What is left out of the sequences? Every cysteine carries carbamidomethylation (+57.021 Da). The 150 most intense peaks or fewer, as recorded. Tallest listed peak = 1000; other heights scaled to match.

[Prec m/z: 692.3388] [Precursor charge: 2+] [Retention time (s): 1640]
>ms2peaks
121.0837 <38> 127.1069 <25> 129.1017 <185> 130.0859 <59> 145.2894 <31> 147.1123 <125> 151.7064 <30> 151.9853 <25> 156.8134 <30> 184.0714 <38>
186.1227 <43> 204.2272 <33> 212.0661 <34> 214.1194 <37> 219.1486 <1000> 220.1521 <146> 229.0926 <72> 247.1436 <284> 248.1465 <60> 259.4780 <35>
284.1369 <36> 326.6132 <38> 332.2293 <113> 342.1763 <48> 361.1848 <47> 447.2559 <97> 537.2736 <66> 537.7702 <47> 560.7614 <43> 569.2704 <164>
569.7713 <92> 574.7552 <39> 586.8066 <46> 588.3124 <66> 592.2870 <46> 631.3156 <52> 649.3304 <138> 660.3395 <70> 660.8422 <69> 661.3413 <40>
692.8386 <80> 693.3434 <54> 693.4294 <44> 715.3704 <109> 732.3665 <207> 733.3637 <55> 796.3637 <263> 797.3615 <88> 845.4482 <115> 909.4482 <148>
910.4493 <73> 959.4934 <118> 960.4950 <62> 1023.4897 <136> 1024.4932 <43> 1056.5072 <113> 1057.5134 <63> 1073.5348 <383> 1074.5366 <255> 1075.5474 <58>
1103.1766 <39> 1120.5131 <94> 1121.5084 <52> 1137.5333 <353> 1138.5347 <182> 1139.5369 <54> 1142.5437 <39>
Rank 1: FVNNLM[+15.9949]W[+15.9949]DGKK
Confidence: 90%
PTMs: oxidation on M6 and oxidation on W7
Formula: C62H94N16O18S
Theoretical neutral mass: 1382.6653 Da
Share of listed intensity explained: 85%
Source protein: Small ribosomal subunit protein uS7 (rpsG, A5FMY4)
Location: 25-35
Precursor neutral mass: 1382.663 Da
Order not shown by the fragments: F1-V2, G9-K10
Annotated peaks: 129.1017 = y1-18 | 130.0859 = y1-17 | 147.1123 = y1 | 186.1227 = internal GK | 214.1194 = internal VN | 219.1486 = a2 | 220.1521 = a2 isotope | 229.0926 = internal NN | 247.1436 = b2 | 248.1465 = b2 isotope | 332.2293 = y3 | 342.1763 = internal NNL | 361.1848 = b3 | 447.2559 = y4 | 537.2736 = y9-64^2 | 537.7702 = y9-64^2 isotope | 560.7614 = y9-17^2 | 569.2704 = y9^2 | 569.7713 = y9^2 isotope | 588.3124 = b5 | 631.3156 = y5-18 | 649.3304 = y5 | 660.3395 = parent-64^2 | 660.8422 = parent-64^2 isotope | 661.3413 = parent-64^2 2nd isotope | 732.3665 = y6-64 | 733.3637 = y6-64 isotope | 796.3637 = y6 | 797.3615 = y6 isotope | 845.4482 = y7-64 | 909.4482 = y7 | 910.4493 = y7 isotope | 959.4934 = y8-64 | 960.4950 = y8-64 isotope | 1023.4897 = y8 | 1024.4932 = y8 isotope | 1073.5348 = y9-64 | 1074.5366 = y9-64 isotope | 1075.5474 = y9-64 2nd isotope | 1120.5131 = y9-17 | 1121.5084 = y9-17 isotope | 1137.5333 = y9 | 1138.5347 = y9 isotope | 1139.5369 = y9 2nd isotope

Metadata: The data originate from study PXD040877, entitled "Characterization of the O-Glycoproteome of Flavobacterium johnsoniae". Organism: Flavobacterium johnsoniae UW101. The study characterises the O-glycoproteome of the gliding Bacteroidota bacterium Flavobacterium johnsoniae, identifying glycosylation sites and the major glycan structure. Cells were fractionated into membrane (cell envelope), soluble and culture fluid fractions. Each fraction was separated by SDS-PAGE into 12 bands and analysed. Enzyme: trypsin. Measured on Orbitrap Fusion Lumos.